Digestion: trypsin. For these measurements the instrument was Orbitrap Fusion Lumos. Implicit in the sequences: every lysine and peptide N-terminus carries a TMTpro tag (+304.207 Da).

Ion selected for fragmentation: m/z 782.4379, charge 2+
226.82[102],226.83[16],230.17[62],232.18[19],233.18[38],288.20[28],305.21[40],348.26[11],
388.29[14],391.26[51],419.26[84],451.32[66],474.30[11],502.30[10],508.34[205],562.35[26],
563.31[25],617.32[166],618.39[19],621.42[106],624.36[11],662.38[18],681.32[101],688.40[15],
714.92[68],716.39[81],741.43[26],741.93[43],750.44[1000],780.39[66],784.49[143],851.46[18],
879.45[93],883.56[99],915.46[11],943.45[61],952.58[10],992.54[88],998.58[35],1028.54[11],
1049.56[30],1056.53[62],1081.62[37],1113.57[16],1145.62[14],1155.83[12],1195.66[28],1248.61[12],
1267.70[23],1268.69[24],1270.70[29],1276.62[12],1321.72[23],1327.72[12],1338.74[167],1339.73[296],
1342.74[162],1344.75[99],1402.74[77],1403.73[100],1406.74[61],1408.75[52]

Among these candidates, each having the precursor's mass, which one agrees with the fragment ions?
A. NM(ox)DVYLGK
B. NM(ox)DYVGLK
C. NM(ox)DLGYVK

NM(ox)DVYLGK (A). Ion matches (b and y): 12 for A, 9 for B and 7 for C.

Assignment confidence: almost certain
Matched peaks:
p-CH4SO²⁺	750.44
y2	508.34
b3-CH4SO	617.32
y4	784.49
y3	621.42
b3	681.32
y5	883.56
b5-CH4SO	879.45
b6-CH4SO	992.54
b1	419.26
b4-CH4SO	716.39
b4	780.39
y1	451.32
b6	1056.53
b5	943.45
a1	391.26
tag ion	305.21
y7-CH4SO	1081.62
y6	998.58
b7-CH4SO	1049.56
y7	1145.62
a5	915.46
a6	1028.54
b2-CH4SO	502.30